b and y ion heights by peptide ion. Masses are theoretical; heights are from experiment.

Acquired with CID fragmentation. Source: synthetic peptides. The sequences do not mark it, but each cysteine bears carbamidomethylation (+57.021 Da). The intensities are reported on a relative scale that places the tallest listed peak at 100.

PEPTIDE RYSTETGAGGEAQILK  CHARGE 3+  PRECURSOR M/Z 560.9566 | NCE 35
260.197:11 y2
320.172:2 b2
351.213:2 y6 2+
369.674:3 b6 2+
373.281:11 y3
379.724:11 y7 2+
398.185:9 b7 2+
407.204:3 b3
408.235:21 y8 2+
433.704:64 b8 2+
443.753:15 y9 2+
462.215:62 b9 2+
472.264:16 y10 2+
490.725:15 b10 2+
501.340:20 y4
508.251:6 b4
522.788:14 y11 2+
555.247:16 b11 2+
572.377:34 y5
587.309:2 y12 2+
590.765:28 b12 2+
637.294:13 b5
654.794:12 b13 2+
701.419:18 y6
711.336:49 b14 2+
738.342:11 b6
758.441:64 y7
762.881:1 y15 2+
767.878:100 b15 2+
795.363:16 b7
815.462:66 y8
866.400:17 b8
886.499:5 y9
923.422:6 b9
943.521:3 y10
980.443:2 b10

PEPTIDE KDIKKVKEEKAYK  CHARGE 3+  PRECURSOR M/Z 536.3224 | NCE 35
244.129:2 b2
310.176:1 y2
357.213:3 b3
381.213:1 y3
420.787:6 b7 2+
448.248:2 y7 2+
485.308:4 b4
497.782:4 y8 2+
509.308:1 y4
549.830:1 b9 2+
561.830:4 y9 2+
613.403:4 b5
613.877:3 b10 2+
625.877:5 y10 2+
638.351:3 y5
649.396:4 b11 2+
682.419:25 y11 2+
712.472:2 b6
730.927:47 b12 2+
739.932:100 y12 2+
767.393:7 y6
895.488:1 y7
994.557:1 y8

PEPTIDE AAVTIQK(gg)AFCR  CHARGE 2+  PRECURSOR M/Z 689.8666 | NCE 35
242.150:4 b3
335.150:25 y2
343.198:12 b4
456.282:9 b5
462.229:7 y6 2+
482.218:56 y3
518.771:13 y7 2+
553.255:67 y4
569.295:66 y8 2+
584.340:9 b6
602.811:1 b10 2+
618.830:41 y9 2+
654.348:6 y10 2+
795.393:55 y5
826.478:23 b7
897.515:23 b8
923.452:100 y6
1036.536:26 y7
1044.584:17 b9
1137.583:22 y8
1204.614:13 b10
1236.652:1 y9

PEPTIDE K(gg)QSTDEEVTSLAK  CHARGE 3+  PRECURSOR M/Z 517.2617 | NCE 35
218.150:4 y2
260.160:2 y5 2+
309.695:6 y6 2+
331.234:5 y3
337.659:4 b5 2+
371.204:5 b2
374.216:4 y7 2+
402.180:10 b6 2+
418.266:12 y4
438.737:5 y8 2+
458.236:6 b3
466.701:34 b7 2+
496.251:12 y9 2+
546.775:2 y10 2+
559.283:5 b4
566.759:12 b9 2+
590.291:4 y11 2+
610.276:4 b10 2+
618.382:27 y6
654.320:4 y12 2+
666.818:100 b11 2+
674.310:10 b5
702.336:8 b12 2+
747.425:10 y7
803.353:5 b6
876.467:1 y8
932.396:5 b7

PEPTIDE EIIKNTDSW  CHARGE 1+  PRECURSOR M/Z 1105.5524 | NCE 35
356.218:8 b3
407.156:1 y3
484.313:9 b4
508.204:2 y4
598.356:24 b5
622.247:10 y5
699.404:15 b6
750.342:100 y6
814.430:99 b7
863.426:71 y7
901.463:46 b8
976.510:11 y8

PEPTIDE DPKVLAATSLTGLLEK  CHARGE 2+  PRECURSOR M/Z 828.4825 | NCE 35
389.239:1 y3
440.250:2 b4
553.334:2 b5
559.345:2 y5
624.372:3 b6
660.393:2 y6
695.409:3 b7
722.443:6 y14 2+
770.969:100 y15 2+
773.477:2 y7
796.456:3 b8
860.509:3 y8
961.556:5 y9
996.572:1 b10
1032.594:5 y10
1097.620:1 b11
1103.631:5 y11
1216.715:6 y12
1267.726:1 b13
1315.783:3 y13
1509.852:1 b15